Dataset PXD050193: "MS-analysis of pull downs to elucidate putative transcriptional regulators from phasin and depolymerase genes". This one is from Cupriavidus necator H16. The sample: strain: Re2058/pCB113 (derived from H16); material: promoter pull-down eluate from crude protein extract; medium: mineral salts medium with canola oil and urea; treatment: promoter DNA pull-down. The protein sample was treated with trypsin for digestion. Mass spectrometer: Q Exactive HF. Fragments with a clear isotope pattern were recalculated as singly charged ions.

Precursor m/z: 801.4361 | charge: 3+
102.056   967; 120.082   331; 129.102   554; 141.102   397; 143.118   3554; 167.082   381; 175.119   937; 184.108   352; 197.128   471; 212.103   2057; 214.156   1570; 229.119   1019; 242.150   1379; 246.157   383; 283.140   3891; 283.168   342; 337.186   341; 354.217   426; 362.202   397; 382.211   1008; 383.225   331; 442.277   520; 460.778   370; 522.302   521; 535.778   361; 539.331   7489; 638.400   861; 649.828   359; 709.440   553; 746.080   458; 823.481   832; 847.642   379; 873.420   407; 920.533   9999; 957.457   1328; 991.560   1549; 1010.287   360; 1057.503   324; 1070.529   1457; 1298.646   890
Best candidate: [Carbamidomethyl]-LAEDKDLDLVEIAPNAVPPVAR - 70%
Labelled peaks: 102.056 [immonium E]; 143.118 [a1]; 175.119 [y1]; 184.108 [int. PN-CO]; 197.128 [int. VP]; 212.103 [int. PN]; 214.156 [a2]; 229.119 [int. DL]; 242.150 [b2]; 246.157 [y2]; 283.140 [int. APN]; 382.211 [int. PNAV]; 442.277 [y4]; 522.302 [y5-NH3]; 535.778 [b9^2]; 539.331 [y5]; 638.400 [y6]; 649.828 [b11^2]; 709.440 [y7]; 823.481 [y8]; 920.533 [y9]; 957.457 [b8]; 991.560 [y10]; 1070.529 [b9]; 1298.646 [b11]